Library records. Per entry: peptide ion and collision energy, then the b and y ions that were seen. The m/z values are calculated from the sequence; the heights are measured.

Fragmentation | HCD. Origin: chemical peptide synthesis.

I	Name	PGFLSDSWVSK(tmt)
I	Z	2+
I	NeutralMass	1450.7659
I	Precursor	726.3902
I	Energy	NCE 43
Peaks
155.0815[999] b(2)+;
302.1499[509] b(3)+;
376.2757[230] y(1)+;
415.2340[30] b(4)+;
463.3078[500] y(2)+;
502.2660[10] b(5)+;
562.3762[210] y(3)+;
617.2930[10] b(6)+;
748.4555[40] y(4)+;
835.4875[50] y(5)+;
950.5145[10] y(6)+;
1037.5465[20] y(7)+

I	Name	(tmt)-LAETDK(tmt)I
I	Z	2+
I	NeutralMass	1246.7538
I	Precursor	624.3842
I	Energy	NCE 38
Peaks
343.2543[559] b(1)+;
414.2914[280] b(2)+;
489.3598[999] y(2)+;
543.3340[340] b(3)+;
558.8369[230] b(6)++;
604.3867[120] y(3)+;
644.3817[90] b(4)+;
705.4344[250] y(4)+;
759.4086[659] b(5)+;
834.4770[180] y(5)+;
905.5141[500] y(6)+

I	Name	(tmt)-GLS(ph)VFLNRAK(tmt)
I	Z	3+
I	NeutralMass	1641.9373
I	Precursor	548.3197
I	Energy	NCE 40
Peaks
287.1917[270] b(1)+;
302.2106[230] y(3)++;
359.2321[170] y(4)++;
376.2757[799] y(1)+;
400.2757[220] b(2)+;
415.7741[270] y(5)++;
447.3128[999] y(2)+;
489.3083[300] y(6)++;
538.8425[579] y(7)++;
717.4569[100] y(4)+;
830.5410[70] y(5)+;
977.6094[70] y(6)+

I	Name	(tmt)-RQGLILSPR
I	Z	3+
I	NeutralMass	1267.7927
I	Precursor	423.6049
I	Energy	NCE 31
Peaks
175.1190[270] y(1)+;
193.6393[150] b(1)++;
236.6475[30] y(4)++;
257.6686[70] b(2)++;
272.1717[170] y(2)+;
286.1793[130] b(3)++;
293.1896[30] y(5)++;
342.7213[200] b(4)++;
359.2037[430] y(3)+;
386.2713[80] b(1)+;
399.2634[350] b(5)++;
455.8054[380] b(6)++;
472.2878[999] y(4)+;
499.3214[829] b(7)++;
547.8478[100] b(8)++;
571.3514[70] b(3)+;
585.3719[549] y(5)+;
684.4354[80] b(4)+;
698.4559[70] y(6)+;
755.4774[140] y(7)+;
797.5195[80] b(5)+;
883.5359[90] y(8)+;
910.6036[20] b(6)+;
997.6356[20] b(7)+

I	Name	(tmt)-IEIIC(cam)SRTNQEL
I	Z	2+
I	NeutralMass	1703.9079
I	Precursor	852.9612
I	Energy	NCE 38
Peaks
132.1019[90] y(1)+;
343.2543[659] b(1)+;
472.2969[999] b(2)+;
551.3181[150] b(7)++;
585.3809[579] b(3)+;
601.8419[40] b(8)++;
658.8633[70] b(9)++;
698.4650[490] b(4)+;
722.8926[100] b(10)++;
760.3948[60] y(6)+;
787.4139[230] b(11)++;
847.4268[90] y(7)+;
858.4957[200] b(5)+;
945.5276[90] b(6)+;
1007.4575[220] y(8)+;
1120.5415[330] y(9)+;
1233.6256[240] y(10)+;
1362.6682[390] y(11)+

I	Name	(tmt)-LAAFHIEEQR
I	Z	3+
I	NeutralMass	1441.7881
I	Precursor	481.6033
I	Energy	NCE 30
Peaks
175.1190[50] y(1)+;
303.1775[260] y(2)+;
337.6770[20] y(5)++;
343.2543[40] b(1)+;
385.2315[649] b(5)++;
406.2065[280] y(6)++;
414.2914[60] b(2)+;
432.2201[110] y(3)+;
441.7736[80] b(6)++;
479.7407[30] y(7)++;
485.3285[450] b(3)+;
506.2949[100] b(7)++;
550.7778[30] y(9)++;
561.2627[679] y(4)+;
570.8162[120] b(8)++;
632.3969[999] b(4)+;
634.8455[20] b(9)++;
674.3468[679] y(5)+;
769.4558[80] b(5)+;
811.4057[100] y(6)+

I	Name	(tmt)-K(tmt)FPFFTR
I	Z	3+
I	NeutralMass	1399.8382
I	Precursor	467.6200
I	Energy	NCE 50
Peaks
175.1190[999] y(1)+;
276.1666[140] y(2)+;
294.2177[669] b(1)++;
367.7519[619] b(2)++;
416.2783[60] b(3)++;
423.2350[150] y(3)+;
489.8125[20] b(4)++;
570.3035[130] y(4)+;
587.4281[120] b(1)+;
667.3562[250] y(5)+;
734.4965[20] b(2)+;
814.4246[80] y(6)+

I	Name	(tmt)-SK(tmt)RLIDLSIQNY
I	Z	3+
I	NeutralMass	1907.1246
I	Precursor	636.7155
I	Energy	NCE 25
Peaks
182.0812[219] y(1)+;
296.1241[343] y(2)+;
424.1827[62] y(3)+;
586.3818[312] b(6)++;
642.9238[62] b(7)++;
686.4398[281] b(8)++;
742.9819[562] b(9)++;
807.0112[999] b(10)++;
864.0327[343] b(11)++

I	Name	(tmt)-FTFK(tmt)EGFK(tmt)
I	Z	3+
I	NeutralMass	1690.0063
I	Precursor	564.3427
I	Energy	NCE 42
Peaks
376.2757[829] y(1)+;
377.2386[789] b(1)+;
478.2863[519] b(2)+;
491.8099[130] b(4)++;
523.3442[320] y(2)+;
533.8367[150] y(5)++;
556.3312[130] b(5)++;
580.3656[999] y(3)+;
584.8420[100] b(6)++;
607.3709[260] y(6)++;
625.3547[210] b(3)+;
657.8947[390] y(7)++;
709.4082[599] y(4)+

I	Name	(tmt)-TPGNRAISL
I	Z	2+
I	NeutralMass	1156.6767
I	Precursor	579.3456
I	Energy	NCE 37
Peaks
132.1019[60] y(1)+;
219.1339[310] y(2)+;
331.2179[999] b(1)+;
332.2180[120] y(3)+;
378.2217[390] b(5)++;
413.7403[170] b(6)++;
414.2403[80] y(8)++;
470.2823[190] b(7)++;
485.2921[110] b(3)+;
513.7983[240] b(8)++;
559.3562[30] y(5)+;
599.3350[100] b(4)+;
673.3992[20] y(6)+;
730.4206[40] y(7)+;
755.4362[10] b(5)+;
827.4734[969] y(8)+

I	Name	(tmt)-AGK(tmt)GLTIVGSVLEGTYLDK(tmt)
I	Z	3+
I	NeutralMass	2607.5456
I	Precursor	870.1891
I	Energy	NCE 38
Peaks
301.2073[130] b(1)+;
358.2288[100] b(2)+;
376.2757[999] y(1)+;
386.7577[60] b(4)++;
443.2997[290] b(5)++;
491.3027[310] y(2)+;
493.8236[889] b(6)++;
550.3656[699] b(7)++;
599.8998[390] b(8)++;
604.3867[290] y(3)+;
628.4105[529] b(9)++;
671.9266[519] b(10)++;
715.4867[50] b(3)+;
721.4608[150] b(11)++;
767.4501[150] y(4)+;
772.5081[40] b(4)+;
778.0028[30] b(12)++;
868.4977[80] y(5)+;
871.0349[40] b(14)++;
885.5922[100] b(5)+;
925.5192[240] y(6)+;
986.6399[180] b(6)+;
1054.5618[150] y(7)+;
1099.7240[110] b(7)+;
1167.6459[120] y(8)+;
1198.7924[40] b(8)+;
1255.8138[60] b(9)+;
1266.7142[40] y(9)+;
1342.8458[70] b(10)+;
1410.7678[50] y(11)+;
1509.8362[70] y(12)+

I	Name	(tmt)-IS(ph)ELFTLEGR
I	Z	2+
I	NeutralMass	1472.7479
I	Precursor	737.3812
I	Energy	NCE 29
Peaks
175.1190[170] y(1)+;
232.1404[999] y(2)+;
343.2543[380] b(1)+;
361.1830[100] y(3)+;
474.2671[130] y(4)+;
510.2526[190] b(2)+;
575.3148[210] y(5)+;
639.2952[140] b(3)+;
722.3832[370] y(6)+;
752.3793[230] b(4)+;
835.4672[270] y(7)+;
899.4477[210] b(5)+;
964.5098[480] y(8)+;
1000.4954[60] b(6)+;
1131.5082[80] y(9)+;
1242.6221[220] b(8)+

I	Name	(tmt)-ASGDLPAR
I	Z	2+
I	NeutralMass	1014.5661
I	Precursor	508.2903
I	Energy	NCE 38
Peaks
175.1190[360] y(1)+;
246.1561[10] y(2)+;
301.2073[80] b(1)+;
343.2088[90] y(3)+;
388.2393[30] b(2)+;
445.2608[20] b(3)+;
456.2929[829] y(4)+;
560.2878[999] b(4)+;
571.3198[10] y(5)+;
628.3413[20] y(6)+;
673.3718[330] b(5)+;
715.3734[80] y(7)+;
770.4246[40] b(6)+;
841.4617[100] b(7)+